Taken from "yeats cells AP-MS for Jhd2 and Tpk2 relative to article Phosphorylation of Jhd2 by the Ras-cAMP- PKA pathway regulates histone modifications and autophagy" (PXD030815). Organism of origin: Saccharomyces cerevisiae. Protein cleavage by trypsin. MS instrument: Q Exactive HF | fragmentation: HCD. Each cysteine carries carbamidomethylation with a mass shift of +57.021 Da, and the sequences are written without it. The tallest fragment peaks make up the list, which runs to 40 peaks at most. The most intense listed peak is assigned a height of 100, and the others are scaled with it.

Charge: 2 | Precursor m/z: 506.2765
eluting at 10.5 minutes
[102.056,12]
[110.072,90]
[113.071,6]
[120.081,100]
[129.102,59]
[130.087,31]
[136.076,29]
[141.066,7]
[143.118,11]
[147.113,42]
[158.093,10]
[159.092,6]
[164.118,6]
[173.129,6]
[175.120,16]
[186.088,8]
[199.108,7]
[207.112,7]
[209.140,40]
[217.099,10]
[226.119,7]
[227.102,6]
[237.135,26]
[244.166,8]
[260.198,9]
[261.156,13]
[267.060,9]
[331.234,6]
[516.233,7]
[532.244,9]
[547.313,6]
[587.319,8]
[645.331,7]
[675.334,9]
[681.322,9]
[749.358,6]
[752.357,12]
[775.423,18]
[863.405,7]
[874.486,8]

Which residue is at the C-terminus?
It is lysine (K).

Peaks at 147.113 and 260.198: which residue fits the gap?
It works out to 113.085, which fits leucine or isoleucine (L/I) (residue mass 113.084).

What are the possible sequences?
HVLDSEAIK
Estimated confidence: near certain, 99%

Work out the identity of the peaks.
110.072 [immonium H], 129.102 [y(1)-H2O], 147.113 [y(1)], 209.140 [a(2)], 130.087 [y(1)-NH3], 237.135 [b(2)], 775.423 [y(7)], 752.357 [b(7)], 102.056 [immonium E], 260.198 [y(2)], 681.322 [b(6)], 874.486 [y(8)], 331.234 [y(3)], 547.313 [y(5)]